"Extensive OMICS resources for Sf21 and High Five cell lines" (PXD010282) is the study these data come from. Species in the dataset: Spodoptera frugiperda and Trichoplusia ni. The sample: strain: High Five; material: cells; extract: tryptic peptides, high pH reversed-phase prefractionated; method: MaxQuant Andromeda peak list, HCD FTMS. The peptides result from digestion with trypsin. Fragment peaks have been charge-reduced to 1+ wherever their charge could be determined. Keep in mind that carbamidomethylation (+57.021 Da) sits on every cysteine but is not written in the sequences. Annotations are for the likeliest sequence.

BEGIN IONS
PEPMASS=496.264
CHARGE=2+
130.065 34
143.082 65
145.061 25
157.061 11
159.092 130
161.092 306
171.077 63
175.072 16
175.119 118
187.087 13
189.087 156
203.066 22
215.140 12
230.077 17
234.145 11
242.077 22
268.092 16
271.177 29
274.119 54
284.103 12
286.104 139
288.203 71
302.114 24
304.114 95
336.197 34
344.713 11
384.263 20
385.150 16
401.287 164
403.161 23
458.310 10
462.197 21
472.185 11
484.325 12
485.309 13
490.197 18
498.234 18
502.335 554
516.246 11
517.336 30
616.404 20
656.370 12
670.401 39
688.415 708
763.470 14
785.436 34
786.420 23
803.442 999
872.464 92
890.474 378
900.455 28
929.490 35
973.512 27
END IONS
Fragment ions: 159.09 immonium W; 161.09 a2; 171.08 b2-H2O; 175.07 int SD-CO; 175.12 y1; 189.09 b2; 203.07 int SD; 215.14 int TL; 271.18 y2-NH3; 274.12 int DW-CO; 286.10 b3-H2O; 288.20 y2; 302.11 int DW; 304.11 b3; 336.20 y5-NH3^2+; 344.71 y5^2+; 384.26 y3-NH3; 385.15 int DWT-H2O; 401.29 y3; 403.16 int DWT; 462.20 a4; 472.19 b4-H2O; 484.33 y4-H2O; 485.31 y4-NH3; 490.20 b4; 502.34 y4; 516.25 int DWTL; 670.40 y5-H2O; 688.42 y5; 785.44 y6-H2O; 786.42 y6-NH3; 803.44 y6; 872.46 y7-H2O; 890.47 y7
Interpretation: TSDWTLLR
Est. probability: 0.99
Mods: none
Bonds covered: 7 of 7